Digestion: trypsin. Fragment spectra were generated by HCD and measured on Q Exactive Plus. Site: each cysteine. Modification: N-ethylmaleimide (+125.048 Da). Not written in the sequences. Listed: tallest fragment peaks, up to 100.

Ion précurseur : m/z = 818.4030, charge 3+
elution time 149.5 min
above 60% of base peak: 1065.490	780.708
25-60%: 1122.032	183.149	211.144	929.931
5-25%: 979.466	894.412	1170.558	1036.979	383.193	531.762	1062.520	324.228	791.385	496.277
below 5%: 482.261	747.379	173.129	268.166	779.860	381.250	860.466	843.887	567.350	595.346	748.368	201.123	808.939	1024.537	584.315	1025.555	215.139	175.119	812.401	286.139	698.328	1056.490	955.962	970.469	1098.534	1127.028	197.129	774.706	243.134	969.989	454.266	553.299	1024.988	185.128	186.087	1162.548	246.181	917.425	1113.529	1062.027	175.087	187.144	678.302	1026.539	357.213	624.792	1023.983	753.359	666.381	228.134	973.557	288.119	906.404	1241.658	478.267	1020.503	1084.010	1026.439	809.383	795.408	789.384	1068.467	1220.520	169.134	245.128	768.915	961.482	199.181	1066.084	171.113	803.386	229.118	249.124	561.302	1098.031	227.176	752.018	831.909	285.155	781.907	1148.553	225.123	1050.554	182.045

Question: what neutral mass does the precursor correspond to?
2452.187 Da, which is the difference m/z − 1.00728 multiplied by 3.

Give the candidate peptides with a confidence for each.
LPIGDVATQYFADRDIFCAGR
Confidence in the match: very strong

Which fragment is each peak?
- y18^2, 1065.490
- y20^3, 780.708
- y19^2, 1122.032
- a2, 183.149
- b2, 211.144
- y15^2, 929.931
- y16^2, 979.466
- y14^2, 894.412
- y20^2, 1170.558
- y17^2, 1036.979
- PIGD internal, 383.193
- y8^2, 531.762
- y8, 1062.520
- b3, 324.228
- y6, 791.385
- b5, 496.277
- PIGDV internal, 482.261
- PIG internal, 268.166
- y12^2, 779.860
- b4, 381.250
- y13^2, 843.887
- a6, 567.350
- b6, 595.346
- DI-28 internal, 201.123
- y1, 175.119
- prec-18^3, 812.401
- IGD internal, 286.139
- y11^2, 698.328
- y18-18^2, 1056.490
- y16-18^2, 970.469
- PIGDVA internal, 553.299
- y5, 678.302
- y10^2, 624.792
- b7, 666.381
- b5-18, 478.267
- IG internal, 171.113
- DI internal, 229.118
- b15^2, 831.909